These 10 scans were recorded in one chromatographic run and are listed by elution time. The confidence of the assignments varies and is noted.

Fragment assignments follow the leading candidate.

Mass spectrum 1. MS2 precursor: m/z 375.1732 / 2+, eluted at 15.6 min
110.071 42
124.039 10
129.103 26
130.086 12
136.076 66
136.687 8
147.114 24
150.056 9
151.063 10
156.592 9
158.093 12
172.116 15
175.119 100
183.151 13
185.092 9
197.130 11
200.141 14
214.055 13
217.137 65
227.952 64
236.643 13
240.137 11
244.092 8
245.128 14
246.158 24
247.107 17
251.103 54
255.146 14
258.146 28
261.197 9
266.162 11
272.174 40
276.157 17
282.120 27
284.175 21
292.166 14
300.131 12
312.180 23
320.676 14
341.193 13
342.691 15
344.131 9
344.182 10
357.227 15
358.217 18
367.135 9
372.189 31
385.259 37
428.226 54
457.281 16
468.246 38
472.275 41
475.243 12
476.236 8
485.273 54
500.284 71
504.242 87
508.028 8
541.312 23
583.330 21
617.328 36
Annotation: no assignments
Peptide call: not identified

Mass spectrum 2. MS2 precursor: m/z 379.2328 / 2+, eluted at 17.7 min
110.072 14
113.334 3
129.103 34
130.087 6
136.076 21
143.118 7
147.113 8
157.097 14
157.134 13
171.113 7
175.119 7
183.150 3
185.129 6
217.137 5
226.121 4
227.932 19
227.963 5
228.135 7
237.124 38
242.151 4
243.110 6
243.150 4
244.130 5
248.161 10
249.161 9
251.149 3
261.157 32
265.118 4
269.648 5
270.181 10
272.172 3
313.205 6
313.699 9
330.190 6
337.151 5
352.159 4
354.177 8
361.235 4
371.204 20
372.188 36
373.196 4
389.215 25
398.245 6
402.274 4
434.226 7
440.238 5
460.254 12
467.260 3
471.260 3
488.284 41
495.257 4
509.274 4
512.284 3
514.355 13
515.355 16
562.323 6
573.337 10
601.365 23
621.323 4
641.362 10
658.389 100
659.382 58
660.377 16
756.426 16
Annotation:
658.389  y6+
488.284  y4+
372.188  y3-NH3+
129.103  a2+
261.157  y2+
389.215  y3+
601.365  y5+
371.204  y3-H2O+
157.097  b2+
641.362  y6-NH3+
270.181  b3+
147.113  y1+
228.135  internal VQ
143.118  internal GL-CO
171.113  internal GL
243.110  internal QN
130.087  y1-NH3+
244.130  y2-NH3+
471.260  y4-NH3+
Peptide call: VGLVQNK (prob. 0.98)
Calculated monoisotopic mass: 756.4494 Da
Protein match: Beta-ureidopropionase (Upb1, A0AAX6SX66)

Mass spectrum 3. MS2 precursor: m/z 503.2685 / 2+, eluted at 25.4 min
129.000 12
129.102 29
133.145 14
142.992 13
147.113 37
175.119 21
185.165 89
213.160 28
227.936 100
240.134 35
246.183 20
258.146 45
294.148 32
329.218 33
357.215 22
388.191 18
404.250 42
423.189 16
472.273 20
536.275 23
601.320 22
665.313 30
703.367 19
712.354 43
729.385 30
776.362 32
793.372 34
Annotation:
185.165  a2+
147.113  y1+
793.372  y6+
294.148  y2+
776.362  y6-NH3+
665.313  y5+
129.102  y1-H2O+
213.160  b2+
536.275  y4+
601.320  y5-CH4SO+
472.273  y4-CH4SO+
388.191  y6-H2O++
423.189  y3+
Peptide call: VLQELEM[Oxidation]K (prob. 0.98)
Calculated monoisotopic mass: 1004.5212 Da

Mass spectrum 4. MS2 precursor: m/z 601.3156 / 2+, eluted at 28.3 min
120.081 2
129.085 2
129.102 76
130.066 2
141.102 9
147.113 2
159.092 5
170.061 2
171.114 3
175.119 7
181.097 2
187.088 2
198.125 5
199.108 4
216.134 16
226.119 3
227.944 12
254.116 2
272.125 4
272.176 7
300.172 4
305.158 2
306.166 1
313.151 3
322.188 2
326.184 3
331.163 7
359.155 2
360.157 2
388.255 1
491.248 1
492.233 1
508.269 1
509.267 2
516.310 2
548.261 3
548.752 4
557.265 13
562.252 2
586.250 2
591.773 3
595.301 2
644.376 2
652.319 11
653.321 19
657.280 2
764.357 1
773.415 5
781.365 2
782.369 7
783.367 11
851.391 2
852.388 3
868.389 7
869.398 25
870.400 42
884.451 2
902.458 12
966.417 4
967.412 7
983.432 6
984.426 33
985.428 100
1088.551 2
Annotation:
129.102  y1-H2O+
902.458  y8+
272.176  a2+
868.389  b7-NH3+
773.415  y7+
159.092  immonium W
300.172  b2+
147.113  y1+
884.451  y8-H2O+
1088.551  y9+
516.310  y5+
644.376  y6+
388.255  y4+
Peptide call: LWEEQQAAVK (prob. 0.90)
Calculated monoisotopic mass: 1200.6139 Da
Protein match: Glucosidase 2 subunit beta (Prkcsh, A0AAX6Q576)

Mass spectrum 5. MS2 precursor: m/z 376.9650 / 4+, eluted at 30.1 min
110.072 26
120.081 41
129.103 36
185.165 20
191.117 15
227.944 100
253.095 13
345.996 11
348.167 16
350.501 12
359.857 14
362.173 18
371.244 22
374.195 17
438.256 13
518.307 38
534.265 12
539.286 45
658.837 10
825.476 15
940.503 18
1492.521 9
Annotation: no assignments
Peptide call: none found

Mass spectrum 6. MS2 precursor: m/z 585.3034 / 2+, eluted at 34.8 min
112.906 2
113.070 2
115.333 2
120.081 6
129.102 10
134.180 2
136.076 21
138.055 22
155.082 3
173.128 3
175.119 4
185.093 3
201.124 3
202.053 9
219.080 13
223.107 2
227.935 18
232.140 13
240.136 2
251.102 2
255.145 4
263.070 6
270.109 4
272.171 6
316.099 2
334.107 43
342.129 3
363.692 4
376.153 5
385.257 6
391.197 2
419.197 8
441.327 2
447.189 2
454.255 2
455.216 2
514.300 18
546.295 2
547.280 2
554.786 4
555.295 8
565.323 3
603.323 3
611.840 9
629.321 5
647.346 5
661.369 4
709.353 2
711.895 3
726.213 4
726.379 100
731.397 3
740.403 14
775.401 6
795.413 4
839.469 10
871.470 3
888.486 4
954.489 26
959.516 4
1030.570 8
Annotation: no assignments
Peptide call: none found

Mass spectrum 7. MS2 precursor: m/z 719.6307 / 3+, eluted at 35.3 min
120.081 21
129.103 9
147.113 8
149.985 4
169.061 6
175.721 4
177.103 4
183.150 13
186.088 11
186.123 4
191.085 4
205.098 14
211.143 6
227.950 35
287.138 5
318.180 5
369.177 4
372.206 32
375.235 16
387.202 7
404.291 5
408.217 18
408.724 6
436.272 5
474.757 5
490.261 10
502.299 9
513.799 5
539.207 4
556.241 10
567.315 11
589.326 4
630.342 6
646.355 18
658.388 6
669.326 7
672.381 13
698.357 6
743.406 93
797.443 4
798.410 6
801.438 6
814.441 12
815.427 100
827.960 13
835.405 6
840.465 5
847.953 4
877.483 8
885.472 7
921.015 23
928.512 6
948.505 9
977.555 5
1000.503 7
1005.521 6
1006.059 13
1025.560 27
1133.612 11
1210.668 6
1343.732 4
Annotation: no assignments
Peptide call: unidentified

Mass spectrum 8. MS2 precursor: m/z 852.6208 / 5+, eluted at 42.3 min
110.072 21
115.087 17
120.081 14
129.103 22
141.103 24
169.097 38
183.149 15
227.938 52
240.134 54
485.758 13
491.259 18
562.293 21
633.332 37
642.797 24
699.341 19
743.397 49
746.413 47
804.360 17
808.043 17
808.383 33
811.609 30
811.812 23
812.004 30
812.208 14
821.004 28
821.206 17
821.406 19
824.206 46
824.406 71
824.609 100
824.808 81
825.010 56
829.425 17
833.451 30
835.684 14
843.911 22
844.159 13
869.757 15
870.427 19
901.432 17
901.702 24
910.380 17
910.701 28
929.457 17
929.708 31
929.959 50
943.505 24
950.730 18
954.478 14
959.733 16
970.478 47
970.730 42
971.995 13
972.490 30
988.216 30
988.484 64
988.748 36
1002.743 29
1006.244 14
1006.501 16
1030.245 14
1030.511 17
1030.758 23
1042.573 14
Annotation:
824.609  y37^5 2nd isotope
824.808  y37^5 3rd isotope
824.406  y37^5 isotope
240.134  b3+
746.413  y8+
824.206  y37^5
633.332  y7+
808.383  y21+++ isotope
833.451  y9+
110.072  immonium H
562.293  y6+
491.259  y5+
115.087  a2+
808.043  y21+++
869.757  y23+++
485.758  y10++
Peptide call: AAPAAYNATDTHLEILGKPVM[Oxidation]ERWETPYM[Oxidation]HSLAAAASSR (prob. 0.60); anything else (prob. 0.40)

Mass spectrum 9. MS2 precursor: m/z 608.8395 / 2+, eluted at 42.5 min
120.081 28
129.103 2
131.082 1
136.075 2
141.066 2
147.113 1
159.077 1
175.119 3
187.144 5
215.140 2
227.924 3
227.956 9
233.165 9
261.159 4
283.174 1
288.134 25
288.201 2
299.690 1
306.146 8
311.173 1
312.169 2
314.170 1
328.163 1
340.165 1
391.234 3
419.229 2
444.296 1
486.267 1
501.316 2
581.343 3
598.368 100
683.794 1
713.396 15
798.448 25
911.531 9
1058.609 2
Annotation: no assignments
Peptide call: no confident match

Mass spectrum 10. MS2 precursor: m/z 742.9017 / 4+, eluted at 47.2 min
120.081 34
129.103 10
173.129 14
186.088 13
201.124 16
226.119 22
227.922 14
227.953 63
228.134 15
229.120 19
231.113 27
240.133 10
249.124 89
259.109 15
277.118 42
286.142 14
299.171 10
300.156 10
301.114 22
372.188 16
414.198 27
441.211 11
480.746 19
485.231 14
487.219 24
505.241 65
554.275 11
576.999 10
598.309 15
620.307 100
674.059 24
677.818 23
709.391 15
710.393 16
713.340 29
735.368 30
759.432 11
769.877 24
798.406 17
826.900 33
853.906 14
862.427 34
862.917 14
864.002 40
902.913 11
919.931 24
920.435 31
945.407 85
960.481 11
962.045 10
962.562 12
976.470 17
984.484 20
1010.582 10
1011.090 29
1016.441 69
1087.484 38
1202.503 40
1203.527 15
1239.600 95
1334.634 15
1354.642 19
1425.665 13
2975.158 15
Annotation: no assignments
Peptide call: unidentified

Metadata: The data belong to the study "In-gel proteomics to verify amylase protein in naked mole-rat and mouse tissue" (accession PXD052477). The study covers Mus musculus and Heterocephalus glaber. Tissue homogenized in RIPA, SDS-PAGE, gel bands (22-65 kDa) excised, reduced, alkylated, trypsin digested, StageTip cleanup; nanoLC C18 on Orbitrap Exploris 480 with FAIMS (-40/-60 V), DDA top 12. Conditions of this sample: extract: in-gel tryptic digest. Protease: trypsin. Spectra from Orbitrap Exploris 480, fragmentation method HCD.